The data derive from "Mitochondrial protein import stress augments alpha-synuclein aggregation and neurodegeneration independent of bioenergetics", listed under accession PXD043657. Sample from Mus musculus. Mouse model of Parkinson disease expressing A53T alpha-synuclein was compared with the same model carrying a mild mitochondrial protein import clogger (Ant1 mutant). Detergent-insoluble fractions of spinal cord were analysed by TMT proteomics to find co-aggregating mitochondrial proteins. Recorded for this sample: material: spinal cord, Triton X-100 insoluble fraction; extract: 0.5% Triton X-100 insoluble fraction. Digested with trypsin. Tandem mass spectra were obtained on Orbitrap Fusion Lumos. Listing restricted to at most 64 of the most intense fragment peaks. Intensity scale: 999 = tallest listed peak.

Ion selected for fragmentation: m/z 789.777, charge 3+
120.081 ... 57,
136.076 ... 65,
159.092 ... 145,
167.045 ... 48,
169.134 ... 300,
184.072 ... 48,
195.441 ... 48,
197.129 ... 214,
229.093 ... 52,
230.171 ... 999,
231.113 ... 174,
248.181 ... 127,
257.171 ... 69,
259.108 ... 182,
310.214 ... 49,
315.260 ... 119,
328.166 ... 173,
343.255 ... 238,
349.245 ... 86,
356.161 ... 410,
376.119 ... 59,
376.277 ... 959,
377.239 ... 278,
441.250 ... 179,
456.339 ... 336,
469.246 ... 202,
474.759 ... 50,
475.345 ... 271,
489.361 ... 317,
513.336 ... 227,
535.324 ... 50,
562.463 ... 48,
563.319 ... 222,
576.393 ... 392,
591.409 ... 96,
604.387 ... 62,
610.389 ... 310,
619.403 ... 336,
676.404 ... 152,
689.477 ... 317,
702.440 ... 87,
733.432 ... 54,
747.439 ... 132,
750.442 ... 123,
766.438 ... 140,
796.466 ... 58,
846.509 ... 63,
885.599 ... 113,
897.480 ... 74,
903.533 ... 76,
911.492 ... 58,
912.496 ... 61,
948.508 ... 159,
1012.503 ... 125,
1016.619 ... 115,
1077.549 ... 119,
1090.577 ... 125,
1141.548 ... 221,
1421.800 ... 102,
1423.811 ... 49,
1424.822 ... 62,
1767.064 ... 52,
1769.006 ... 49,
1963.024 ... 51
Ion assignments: 136.076 (Imm-Y) | 230.171 (tag ion) | 310.214 (internal-PVL) | 315.260 (a1) | 343.255 (b1) | 376.119 (internal-MDE) | 376.277 (y1) | 456.339 (b2) | 475.345 (y2) | 576.393 (y3) | 591.409 (a3) | 619.403 (b3) | 689.477 (y4) | 702.440 (b4-CH4SO) | 766.438 (b4) | 885.599 (y6) | 897.480 (b5) | 948.508 (b6-CH4SO) | 1012.503 (b6) | 1077.549 (b7-CH4SO) | 1141.548 (b7)
First choice: (tmt)-ILYM(ox)MDEINNPVLTVK(tmt), probability 50% or (tmt)-ILYMM(ox)DEINNPVLTVK(tmt), probability 45%
Likely interfering peptide: (tmt)-FWLAVEDLK(tmt), charge 2, m/z 789.97; its peaks: 489.361 (y2) | 563.319 (b2) | 604.387 (y3) | 676.404 (b3) | 733.432 (y4) | 747.439 (b4) | 846.509 (b5) | 903.533 (y6) | 1016.619 (y7) | 1090.577 (b7)